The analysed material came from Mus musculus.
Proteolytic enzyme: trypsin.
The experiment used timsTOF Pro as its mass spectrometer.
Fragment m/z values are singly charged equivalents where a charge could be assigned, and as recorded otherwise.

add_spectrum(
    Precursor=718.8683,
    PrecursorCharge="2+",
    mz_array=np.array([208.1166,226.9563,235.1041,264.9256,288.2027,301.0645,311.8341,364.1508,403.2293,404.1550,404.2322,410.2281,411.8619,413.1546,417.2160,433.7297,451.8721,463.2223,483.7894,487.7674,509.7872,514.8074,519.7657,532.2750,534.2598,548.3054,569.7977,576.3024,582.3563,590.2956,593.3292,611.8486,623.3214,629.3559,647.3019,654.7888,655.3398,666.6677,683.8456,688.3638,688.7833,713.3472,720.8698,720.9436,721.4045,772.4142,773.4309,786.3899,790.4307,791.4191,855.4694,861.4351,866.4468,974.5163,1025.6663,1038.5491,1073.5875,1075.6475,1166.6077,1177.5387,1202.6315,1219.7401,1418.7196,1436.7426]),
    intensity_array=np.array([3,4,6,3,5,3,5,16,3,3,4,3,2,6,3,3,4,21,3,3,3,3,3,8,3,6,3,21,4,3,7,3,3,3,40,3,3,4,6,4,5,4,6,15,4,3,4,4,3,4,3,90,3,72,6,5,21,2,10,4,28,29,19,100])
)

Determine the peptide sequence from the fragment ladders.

The precursor ion at m/z 718.8683 carries charge 2+, so its neutral mass is 1435.722 Da.

The y ions, taken from the C-terminus, build up from water plus a proton (19.018):
y2 288.2027: +269.1849 = a gap, perhaps L/I + R
y3 403.2293: +115.0266 = D
y4 532.2750: +129.0457 = E
y5 647.3019: +115.0269 = D
y 861.4351: +214.1332 = a gap, perhaps L/I + T
y 974.5163: +113.0812 = L/I
y 1073.5875: +99.0712 = V
y 1202.6315: +129.0440 = E
Mass difference, last y ion to MH+: 234.10 = a gap, perhaps A + Y, or F + S, or H + P

b series, N-terminal end first, starting from the mass of a proton (1.007):
b2 235.1041: +234.0968 = a gap, perhaps A + Y, or F + S, or H + P
b3 364.1508: +129.0467 = E
b4 463.2223: +99.0715 = V
b5 576.3024: +113.0801 = L/I
b 790.4307: +214.1283 = a gap, perhaps L/I + T

Reading, N- to C-terminus: <gap 234.0968>EVL<gap 214.1283>DED<gap 269.1849> (unresolved stretches are given as masses). Any L could be I.

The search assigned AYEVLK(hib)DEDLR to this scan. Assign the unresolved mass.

AY accounts for the 234.0968 gap (calc. 234.100).
K(hib) accounts for the 214.1283 gap (calc. 214.132).
LR accounts for the 269.1849 gap (calc. 269.185).
Total: 1435.719 Da calculated, 1435.722 Da from the precursor.

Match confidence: 0.90
Identified fragments: 288.2027: y2, 403.2293: y3, 532.2750: y4, 647.3019: y5, 861.4351: y6, 974.5163: y7, 487.7674: y7(2+), 1073.5875: y8, 1202.6315: y9, 235.1041: b2, 364.1508: b3, 463.2223: b4, 576.3024: b5, 790.4307: b6, 772.4142: b6-H2O, 548.3054: a5